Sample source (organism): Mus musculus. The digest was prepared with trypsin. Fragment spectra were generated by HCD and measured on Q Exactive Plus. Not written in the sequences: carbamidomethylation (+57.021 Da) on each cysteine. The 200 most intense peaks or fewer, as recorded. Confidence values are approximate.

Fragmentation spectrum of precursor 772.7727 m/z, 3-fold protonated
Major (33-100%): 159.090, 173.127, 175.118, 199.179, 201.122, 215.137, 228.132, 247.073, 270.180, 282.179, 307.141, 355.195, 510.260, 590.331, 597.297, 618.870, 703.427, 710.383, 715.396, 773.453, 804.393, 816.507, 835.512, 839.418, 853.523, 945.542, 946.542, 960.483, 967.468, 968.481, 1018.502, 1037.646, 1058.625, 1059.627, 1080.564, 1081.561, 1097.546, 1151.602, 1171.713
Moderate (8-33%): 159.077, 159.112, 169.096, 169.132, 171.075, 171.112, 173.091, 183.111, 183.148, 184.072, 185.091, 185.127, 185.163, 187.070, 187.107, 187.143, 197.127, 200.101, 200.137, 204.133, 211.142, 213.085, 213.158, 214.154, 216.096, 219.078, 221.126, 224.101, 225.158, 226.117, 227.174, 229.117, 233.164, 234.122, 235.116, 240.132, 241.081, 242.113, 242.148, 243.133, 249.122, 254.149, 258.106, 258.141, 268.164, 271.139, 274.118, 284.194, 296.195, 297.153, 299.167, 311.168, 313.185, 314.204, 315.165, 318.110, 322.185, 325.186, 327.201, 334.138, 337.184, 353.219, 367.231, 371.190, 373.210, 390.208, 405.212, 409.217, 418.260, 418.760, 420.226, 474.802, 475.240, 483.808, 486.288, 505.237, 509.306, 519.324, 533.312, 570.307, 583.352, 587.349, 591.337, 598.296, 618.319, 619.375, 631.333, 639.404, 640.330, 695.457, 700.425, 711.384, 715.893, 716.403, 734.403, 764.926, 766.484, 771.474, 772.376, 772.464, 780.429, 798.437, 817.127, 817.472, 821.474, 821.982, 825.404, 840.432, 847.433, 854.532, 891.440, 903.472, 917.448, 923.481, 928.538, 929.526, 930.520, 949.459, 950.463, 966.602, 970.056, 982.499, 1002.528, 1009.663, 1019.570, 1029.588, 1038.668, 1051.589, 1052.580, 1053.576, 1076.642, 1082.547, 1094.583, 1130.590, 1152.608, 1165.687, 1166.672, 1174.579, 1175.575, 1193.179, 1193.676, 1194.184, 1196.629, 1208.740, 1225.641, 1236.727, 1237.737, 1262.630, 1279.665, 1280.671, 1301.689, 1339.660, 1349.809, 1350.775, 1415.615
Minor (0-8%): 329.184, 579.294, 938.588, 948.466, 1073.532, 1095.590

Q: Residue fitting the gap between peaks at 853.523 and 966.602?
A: Gap of 113.079 observed, consistent with residue mass 113.084 for leucine or isoleucine (L/I).

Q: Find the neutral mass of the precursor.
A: (m/z − 1.00728) × 3 = 2315.296 Da.

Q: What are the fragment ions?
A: 175.12 y1 +R, 322.19 y2 +F, 409.22 y3 +S, 510.26 y4 +T, 597.30 y5 +S, 710.38 y6 +L, 839.42 y7 +E, 967.47 y8 +Q, 1080.56 y9 +L, 1151.60 y10 +A, 1279.67 y11 +Q, 640.33 y11(2+), 227.17 b2 +LL, 695.46 b6, 766.48 b7 +A, 853.52 b8 +S, 966.60 b9 +L, 483.81 b9(2+), 1037.65 b10 +A, 519.32 b10(2+), 1165.69 b11 +Q, 583.35 b11(2+), 1236.73 b12 +A, 618.87 b12(2+), 1349.81 b13 +L, 579.29 y5-H2O, 949.46 y8-H2O, 950.46 y8-NH3, 475.24 y8-H2O(2+), 1262.63 y11-NH3, 631.33 y11-H2O(2+), 835.51 b8-H2O, 418.26 b8-H2O(2+), 474.80 b9-H2O(2+), 945.54 b18-H2O(2+), 199.18 a2, 1208.74 a12, 270.18 VVA internal, 271.14 AQA internal, 313.19 NVV internal, 371.19 LQE internal, 418.76 b8-H2O(2+) isotope, 598.30 y5 isotope, 619.38 b12(2+) isotope, 711.38 y6 isotope, 854.53 b8 isotope, 1081.56 y9 isotope, 1152.61 y10 isotope, 1237.74 b12 isotope, 1280.67 y11 isotope

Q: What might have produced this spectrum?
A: LLRNVVASLAQALQELSTSFR (secure, 99%)
Another precursor seems to contribute: VASEQSSHATCTVGVWIDAGSR (3+, m/z 773.36): 171.11 b2, 258.14 b3, 390.21 y4, 505.24 y5, 618.32 y6, 804.39 y7, 960.48 y9, 1415.62 b14